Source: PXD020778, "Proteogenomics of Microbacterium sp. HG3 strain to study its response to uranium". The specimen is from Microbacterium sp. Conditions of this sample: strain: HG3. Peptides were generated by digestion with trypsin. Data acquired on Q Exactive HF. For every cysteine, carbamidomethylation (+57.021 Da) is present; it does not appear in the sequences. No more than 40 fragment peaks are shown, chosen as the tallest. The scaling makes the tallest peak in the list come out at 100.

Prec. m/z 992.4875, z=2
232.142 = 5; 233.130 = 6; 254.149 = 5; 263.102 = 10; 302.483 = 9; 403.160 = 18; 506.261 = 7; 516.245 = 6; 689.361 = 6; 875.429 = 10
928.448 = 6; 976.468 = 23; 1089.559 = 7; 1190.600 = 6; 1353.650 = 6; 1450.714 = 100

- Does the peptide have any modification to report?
  No.

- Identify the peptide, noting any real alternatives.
  FDASLPYTLTADQETVGR, probability 99%

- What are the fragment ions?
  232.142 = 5 [y2]; 233.130 = 6 [unassigned]; 254.149 = 5 [unassigned]; 263.102 = 10 [b2]; 302.483 = 9 [unassigned]; 403.160 = 18 [b4-H2O]; 506.261 = 7 [unassigned]; 516.245 = 6 [b5-H2O]; 689.361 = 6 [y6]; 875.429 = 10 [y8]
928.448 = 6 [unassigned]; 976.468 = 23 [y9]; 1089.559 = 7 [y10]; 1190.600 = 6 [y11]; 1353.650 = 6 [y12]; 1450.714 = 100 [y13]

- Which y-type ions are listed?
  y2, y6, y8, y9, y10, y11, y12 and y13.

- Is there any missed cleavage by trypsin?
  Count: 0.

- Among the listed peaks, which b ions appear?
  b2.